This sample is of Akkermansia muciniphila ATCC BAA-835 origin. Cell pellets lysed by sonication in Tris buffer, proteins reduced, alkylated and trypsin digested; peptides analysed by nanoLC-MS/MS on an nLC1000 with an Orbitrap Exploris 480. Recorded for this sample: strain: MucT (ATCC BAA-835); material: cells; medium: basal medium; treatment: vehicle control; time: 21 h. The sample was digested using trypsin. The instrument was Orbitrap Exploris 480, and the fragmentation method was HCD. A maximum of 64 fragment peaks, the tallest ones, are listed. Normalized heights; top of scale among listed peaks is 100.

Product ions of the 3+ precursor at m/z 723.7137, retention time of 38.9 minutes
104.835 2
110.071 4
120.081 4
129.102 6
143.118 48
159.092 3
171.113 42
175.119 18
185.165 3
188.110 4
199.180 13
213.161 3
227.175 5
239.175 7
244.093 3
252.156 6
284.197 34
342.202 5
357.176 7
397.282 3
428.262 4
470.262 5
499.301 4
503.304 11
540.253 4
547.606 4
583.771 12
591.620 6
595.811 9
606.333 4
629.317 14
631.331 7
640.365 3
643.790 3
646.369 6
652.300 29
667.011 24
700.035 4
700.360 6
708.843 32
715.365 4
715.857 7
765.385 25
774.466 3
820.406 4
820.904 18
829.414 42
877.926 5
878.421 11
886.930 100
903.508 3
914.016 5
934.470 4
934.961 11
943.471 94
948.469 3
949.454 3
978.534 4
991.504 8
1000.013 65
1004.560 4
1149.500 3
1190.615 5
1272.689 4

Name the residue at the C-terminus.
Arginine, i.e. R.

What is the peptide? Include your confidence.
AVIIDQLLHSGWMSDATRR (99%)

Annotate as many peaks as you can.
110.071 imm. H | 143.118 a2 | 159.092 imm. W | 171.113 b2 | 175.119 y1 | 185.165 int(VI-CO) | 199.180 int(II-CO) | 213.161 int(VI) | 227.175 int(II) | 244.093 int(DQ) | 252.156 y4 2+ | 284.197 b3 | 342.202 int(IID) | 357.176 int(IDQ) | 397.282 b4 | 470.262 int(IIDQ) | 503.304 y4 | 540.253 y9 2+ | 583.771 y10 2+ | 629.317 y16 3+ | 640.365 b6 | 643.790 y11-NH3 2+ | 652.300 y11 2+ | 667.011 y17 3+ | 700.035 y18 3+ | 708.843 y12 2+ | 765.385 y13 2+ | 820.406 y14-H2O 2+ | 820.904 y14-NH3 2+ | 829.414 y14 2+ | 877.926 y15-H2O 2+ | 878.421 y15-NH3 2+ | 886.930 y15 2+ | 934.470 y16-H2O 2+ | 934.961 y16-NH3 2+ | 943.471 y16 2+ | 991.504 y17-NH3 2+ | 1000.013 y17 2+ | 1149.500 y10-NH3